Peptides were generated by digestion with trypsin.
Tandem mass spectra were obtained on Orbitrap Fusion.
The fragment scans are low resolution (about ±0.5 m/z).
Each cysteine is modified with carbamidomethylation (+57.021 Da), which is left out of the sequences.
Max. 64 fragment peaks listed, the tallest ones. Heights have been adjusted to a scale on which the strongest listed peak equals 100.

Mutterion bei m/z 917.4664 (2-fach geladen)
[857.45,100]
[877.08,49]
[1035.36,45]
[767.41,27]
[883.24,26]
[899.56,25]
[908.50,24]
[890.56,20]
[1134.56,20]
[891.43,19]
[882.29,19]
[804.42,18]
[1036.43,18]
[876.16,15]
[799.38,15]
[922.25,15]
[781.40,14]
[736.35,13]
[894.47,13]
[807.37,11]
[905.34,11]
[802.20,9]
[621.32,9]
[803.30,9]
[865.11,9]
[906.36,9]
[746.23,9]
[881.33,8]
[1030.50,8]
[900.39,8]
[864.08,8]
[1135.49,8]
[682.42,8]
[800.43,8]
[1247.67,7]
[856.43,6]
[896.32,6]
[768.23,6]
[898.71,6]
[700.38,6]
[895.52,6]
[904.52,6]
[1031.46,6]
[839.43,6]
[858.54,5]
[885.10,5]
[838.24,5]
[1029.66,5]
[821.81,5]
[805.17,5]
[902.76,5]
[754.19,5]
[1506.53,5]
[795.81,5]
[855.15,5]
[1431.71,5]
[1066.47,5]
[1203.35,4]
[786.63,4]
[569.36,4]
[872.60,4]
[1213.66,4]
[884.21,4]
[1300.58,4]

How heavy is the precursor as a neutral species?
Neutral mass = 2 × (m/z − 1.00728) = 1832.918 Da.

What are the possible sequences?
* ILTSGDLVLDADSMEVR (prob. 99%)

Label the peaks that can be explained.
y9 1035.36 | p-H2O²⁺ 908.50 | y10 1134.56 | y15²⁺ 804.42 | y9 iso1 1036.43 | b8 799.38 | y8 922.25 | b8-H2O 781.40 | y6 736.35 | b9-H2O 894.47 | y7 807.37 | y8-NH3 905.34 | y5 621.32 | y10 iso1 1135.49 | b7-H2O 682.42 | b8 iso1 800.43 | y11 1247.67 | b7 700.38 | b9-H2O iso1 895.52 | y8-H2O 904.52 | b14 1431.71 | b6-H2O 569.36 | b12 1213.66 | b13 1300.58